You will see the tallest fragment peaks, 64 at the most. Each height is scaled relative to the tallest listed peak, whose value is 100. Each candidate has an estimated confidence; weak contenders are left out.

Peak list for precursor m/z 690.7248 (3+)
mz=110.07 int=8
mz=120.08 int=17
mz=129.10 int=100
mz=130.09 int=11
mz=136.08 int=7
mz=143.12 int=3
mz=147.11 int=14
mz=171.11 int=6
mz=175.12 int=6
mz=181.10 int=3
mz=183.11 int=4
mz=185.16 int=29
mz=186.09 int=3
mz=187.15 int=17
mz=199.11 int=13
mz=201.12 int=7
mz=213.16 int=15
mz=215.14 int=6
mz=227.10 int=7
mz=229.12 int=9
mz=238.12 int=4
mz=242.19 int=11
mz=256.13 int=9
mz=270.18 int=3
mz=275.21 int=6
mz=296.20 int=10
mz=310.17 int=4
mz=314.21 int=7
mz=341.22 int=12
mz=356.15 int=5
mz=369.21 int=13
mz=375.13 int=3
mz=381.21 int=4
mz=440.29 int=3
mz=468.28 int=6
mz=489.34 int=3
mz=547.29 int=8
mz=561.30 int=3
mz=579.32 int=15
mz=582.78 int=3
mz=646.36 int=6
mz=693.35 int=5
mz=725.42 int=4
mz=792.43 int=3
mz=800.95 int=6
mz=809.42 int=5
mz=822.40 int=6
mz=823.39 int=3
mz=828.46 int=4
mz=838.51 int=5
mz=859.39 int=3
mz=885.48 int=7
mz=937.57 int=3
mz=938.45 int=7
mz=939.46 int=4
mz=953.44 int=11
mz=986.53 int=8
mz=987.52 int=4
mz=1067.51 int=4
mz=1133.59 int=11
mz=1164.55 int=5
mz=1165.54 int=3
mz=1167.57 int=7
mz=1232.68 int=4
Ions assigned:
ion	m/z
y1	147.11
y2	275.21
y4	489.34
y7	828.46
y8	885.48
y9	986.53
y10	1133.59
y11	1232.68
y15²⁺	800.95
b2	229.12
b7	725.42
b8	838.51
b9	937.57
y1-H2O	129.10
y1-NH3	130.09
y15-NH3²⁺	792.43
a2	201.12
a3	314.21
int. PTG-H2O	238.12
int. PTG	256.13
int. GLV	270.18
int. PTGL	369.21
int. LKPT	440.29
int. PTGLV	468.28
imm. H	110.07
imm. F	120.08
Sequence: LDLKPTGLVFTGHSDTLKK
Confidence: confident, 99%
Theoretical neutral mass: 2069.1521 Da | Error: +0.2 ppm | Matched intensity: 50% | Bond coverage: 11 of 18 | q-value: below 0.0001 | Protein match: Heat shock protein 90-associated (hsp90a, F5HII2) | Position in protein: 41-59 | Precursor neutral mass: 2069.153 Da

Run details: The sample under study is from Neurospora crassa. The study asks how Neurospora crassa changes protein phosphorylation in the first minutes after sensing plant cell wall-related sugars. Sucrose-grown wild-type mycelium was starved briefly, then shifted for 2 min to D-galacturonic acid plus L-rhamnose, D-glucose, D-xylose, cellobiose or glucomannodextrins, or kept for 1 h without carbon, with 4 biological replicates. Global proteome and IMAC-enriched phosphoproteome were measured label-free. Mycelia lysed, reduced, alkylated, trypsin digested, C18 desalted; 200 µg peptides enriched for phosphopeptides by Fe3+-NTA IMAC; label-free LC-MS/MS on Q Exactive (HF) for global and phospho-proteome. The sample: strain: FGSC 2489; genotype: wild type; medium: Vogel's salts, pre-grown on 2% sucrose; treatment: cellobiose; dose: 0.5%; time: 2 minute. Proteins were cut into peptides with trypsin.